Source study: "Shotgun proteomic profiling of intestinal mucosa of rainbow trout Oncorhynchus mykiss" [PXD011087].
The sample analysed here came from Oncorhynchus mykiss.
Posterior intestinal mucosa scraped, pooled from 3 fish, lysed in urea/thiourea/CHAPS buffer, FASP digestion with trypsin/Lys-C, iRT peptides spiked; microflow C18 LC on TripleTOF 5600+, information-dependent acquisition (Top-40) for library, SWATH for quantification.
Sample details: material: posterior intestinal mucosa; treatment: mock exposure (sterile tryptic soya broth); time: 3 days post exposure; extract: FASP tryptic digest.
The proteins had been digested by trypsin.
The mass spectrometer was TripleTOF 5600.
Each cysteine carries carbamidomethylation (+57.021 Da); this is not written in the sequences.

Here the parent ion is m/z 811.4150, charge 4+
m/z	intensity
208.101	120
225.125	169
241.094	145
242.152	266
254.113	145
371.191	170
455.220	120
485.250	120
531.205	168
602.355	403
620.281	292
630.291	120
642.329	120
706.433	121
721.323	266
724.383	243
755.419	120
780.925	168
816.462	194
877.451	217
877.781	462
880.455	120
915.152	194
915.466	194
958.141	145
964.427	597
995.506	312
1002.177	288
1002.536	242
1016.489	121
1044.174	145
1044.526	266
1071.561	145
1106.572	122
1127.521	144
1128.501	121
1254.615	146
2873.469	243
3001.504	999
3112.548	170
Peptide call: LQEEILQREDAENNLAAFRADVDAATLAR, 90%
Elemental formula: C137H224N42O49 | Theoretical neutral mass: 3241.6327 Da | Intensity explained: 47% | Backbone bonds with an ion: 10 of 28 | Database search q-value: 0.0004 | Neutral mass: 3241.631 Da | Order not fixed by the main ion series: L1-Q2, L6-D10, A11-N14, A16-R19, A20-D21, V22-D23, A24-R29
What each peak is:
- 225.125: b2-NH3
- 242.152: b2
- 371.191: b3
- 602.355: y6
- 724.383: y14^2
- 780.925: y15^2
- 816.462: y8
- 877.451: y24^3
- 877.781: y24^3 13C
- 915.152: y25^3
- 958.141: y26^3
- 1002.536: y10
- 1254.615: b10
- 3001.504: y27
- 3112.548: y28-NH3